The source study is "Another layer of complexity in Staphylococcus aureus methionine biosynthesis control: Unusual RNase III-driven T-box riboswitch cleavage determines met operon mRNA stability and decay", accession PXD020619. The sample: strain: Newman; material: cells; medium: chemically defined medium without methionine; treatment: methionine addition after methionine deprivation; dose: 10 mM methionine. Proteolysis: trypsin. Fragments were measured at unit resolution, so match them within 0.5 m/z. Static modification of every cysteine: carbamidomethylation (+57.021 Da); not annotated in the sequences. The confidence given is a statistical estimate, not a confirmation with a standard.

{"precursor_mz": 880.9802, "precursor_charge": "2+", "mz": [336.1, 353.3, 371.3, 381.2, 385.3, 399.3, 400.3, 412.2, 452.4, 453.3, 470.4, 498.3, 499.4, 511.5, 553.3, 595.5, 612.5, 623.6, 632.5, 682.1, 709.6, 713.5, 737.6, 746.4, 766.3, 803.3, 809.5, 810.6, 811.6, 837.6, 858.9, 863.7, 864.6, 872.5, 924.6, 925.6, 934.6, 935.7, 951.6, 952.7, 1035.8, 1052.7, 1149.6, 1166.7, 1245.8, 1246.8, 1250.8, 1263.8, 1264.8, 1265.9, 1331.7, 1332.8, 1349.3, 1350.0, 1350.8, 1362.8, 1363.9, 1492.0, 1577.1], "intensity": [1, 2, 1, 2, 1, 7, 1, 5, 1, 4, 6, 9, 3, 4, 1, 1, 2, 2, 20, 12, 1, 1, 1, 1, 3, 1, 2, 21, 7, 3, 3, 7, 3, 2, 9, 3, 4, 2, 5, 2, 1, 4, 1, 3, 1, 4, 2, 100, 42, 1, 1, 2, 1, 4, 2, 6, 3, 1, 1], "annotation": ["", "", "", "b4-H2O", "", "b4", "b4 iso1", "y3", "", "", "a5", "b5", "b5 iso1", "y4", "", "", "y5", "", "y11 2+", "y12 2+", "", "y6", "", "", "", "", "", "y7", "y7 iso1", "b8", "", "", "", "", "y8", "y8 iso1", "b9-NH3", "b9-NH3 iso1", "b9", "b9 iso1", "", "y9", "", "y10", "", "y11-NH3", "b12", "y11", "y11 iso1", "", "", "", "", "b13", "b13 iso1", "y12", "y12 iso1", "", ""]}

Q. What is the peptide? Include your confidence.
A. VGIEVPNQNPTTVNLR[Label:13C(6)15N(4)] [0.99]

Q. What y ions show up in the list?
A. y3, y4, y5, y6, y7, y8, y9, y10, y11 and y12.

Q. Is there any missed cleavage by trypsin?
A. Zero missed sites.

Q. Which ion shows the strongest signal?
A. The m/z 1263.8 peak is y11, meaning the last 11 residues (PNQNPTTVNLR), charge 1+.

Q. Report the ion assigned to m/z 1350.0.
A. Assignment for m/z 1350.0: b13, i.e. the first 13 residues (VGIEVPNQNPTTV), charge 1+.